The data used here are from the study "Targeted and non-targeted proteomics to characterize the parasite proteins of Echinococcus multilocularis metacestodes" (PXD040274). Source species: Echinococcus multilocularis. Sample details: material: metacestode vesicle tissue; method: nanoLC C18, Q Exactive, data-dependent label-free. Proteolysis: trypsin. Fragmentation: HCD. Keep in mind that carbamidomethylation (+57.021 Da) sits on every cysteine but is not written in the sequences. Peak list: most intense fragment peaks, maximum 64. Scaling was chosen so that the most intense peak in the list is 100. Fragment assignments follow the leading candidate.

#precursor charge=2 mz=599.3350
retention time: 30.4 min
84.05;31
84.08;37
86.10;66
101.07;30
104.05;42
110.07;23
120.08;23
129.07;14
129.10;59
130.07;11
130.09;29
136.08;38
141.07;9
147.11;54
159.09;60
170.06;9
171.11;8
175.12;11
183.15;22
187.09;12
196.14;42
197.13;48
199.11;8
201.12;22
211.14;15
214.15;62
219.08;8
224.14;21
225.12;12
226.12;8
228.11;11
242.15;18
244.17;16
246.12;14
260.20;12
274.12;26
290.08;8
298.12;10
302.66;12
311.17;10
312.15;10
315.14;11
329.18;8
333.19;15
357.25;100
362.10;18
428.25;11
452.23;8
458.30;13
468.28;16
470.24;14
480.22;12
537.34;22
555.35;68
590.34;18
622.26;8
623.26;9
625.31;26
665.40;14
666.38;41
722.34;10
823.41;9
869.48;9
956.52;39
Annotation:
y1+: 147.11
y2+: 260.20
y3+: 357.25
y4+: 458.30
y5+: 555.35
y7+: 869.48
y8+: 956.52
b2+: 242.15
b3+: 329.18
y1-H2O+: 129.10
y1-NH3+: 130.09
y5-H2O+: 537.34
y6-H2O+: 665.40
y6-NH3+: 666.38
b2-H2O+: 224.14
b2-NH3+: 225.12
b3-H2O+: 311.17
b3-NH3+: 312.15
b5-H2O+: 625.31
b7-H2O+: 823.41
a1+: 101.07
a2+: 214.15
parent-H2O++: 590.34
internal PT-CO: 171.11
internal PL-CO: 183.15
internal PT: 199.11
internal LS: 201.12
internal PL: 211.14
internal QP: 226.12
internal SW-CO: 246.12
internal SW: 274.12
imm. Q-NH3: 84.05
imm. K-NH3: 84.08
imm. L/I: 86.10
imm. W: 159.09
Best match: QLSWQPTPLK
Chance of being right: 0.99
Modified residues: none
Mass error: +0.1 ppm
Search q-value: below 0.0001
From protein: Myosin XV (EmuJ_001038000, A0A068YKH5)